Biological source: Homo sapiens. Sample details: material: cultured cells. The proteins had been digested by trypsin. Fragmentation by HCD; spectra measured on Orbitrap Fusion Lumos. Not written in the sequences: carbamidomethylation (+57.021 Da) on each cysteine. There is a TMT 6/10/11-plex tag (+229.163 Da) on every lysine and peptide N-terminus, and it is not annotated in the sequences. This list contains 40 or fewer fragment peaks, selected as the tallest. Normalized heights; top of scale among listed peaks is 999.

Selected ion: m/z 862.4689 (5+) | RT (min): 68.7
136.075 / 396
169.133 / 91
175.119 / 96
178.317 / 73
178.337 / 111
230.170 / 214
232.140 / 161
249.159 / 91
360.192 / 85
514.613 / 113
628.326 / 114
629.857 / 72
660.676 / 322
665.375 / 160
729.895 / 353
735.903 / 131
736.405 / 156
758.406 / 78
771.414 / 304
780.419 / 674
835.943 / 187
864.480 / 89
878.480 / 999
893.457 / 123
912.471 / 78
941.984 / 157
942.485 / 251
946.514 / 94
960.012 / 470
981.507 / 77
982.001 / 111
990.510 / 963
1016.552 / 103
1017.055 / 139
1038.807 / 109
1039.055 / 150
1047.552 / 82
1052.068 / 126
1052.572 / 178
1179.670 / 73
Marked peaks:
136.075: immonium Y
175.119: y1
230.170: tag ion
360.192: internal PVY
628.326: y15 3+
629.857: b8 2+
660.676: y16 3+
665.375: b9 2+
729.895: b10 2+
735.903: y11 2+
736.405: y11 2+ isotope
771.414: b11-H2O 2+
780.419: b11 2+
835.943: y13 2+
878.480: b13 2+
893.457: y14 2+
941.984: y15 2+
942.485: y15 2+ isotope
960.012: b14 2+
981.507: y16-H2O 2+
982.001: y16-NH3 2+
990.510: y16 2+
1016.552: b15 2+
1017.055: b15 2+ isotope
1052.068: b16 2+
1052.572: b16 2+ isotope
1179.670: y8
Possible identities:
1. ATKSPEEGAETPVYLALLPPDAEGPHGQFVSEKR, 90%
Calculated monoisotopic mass: 4307.3046 Da; Matched intensity: 84%; Bonds covered: 15 of 33; Protein match: Carbonyl reductase [NADPH] 1 (CBR1, P16152); Protein's organism: Homo sapiens; Order not shown by the fragments: A1-G8, P12-V13, A22-E23, G24-H26, G27-K33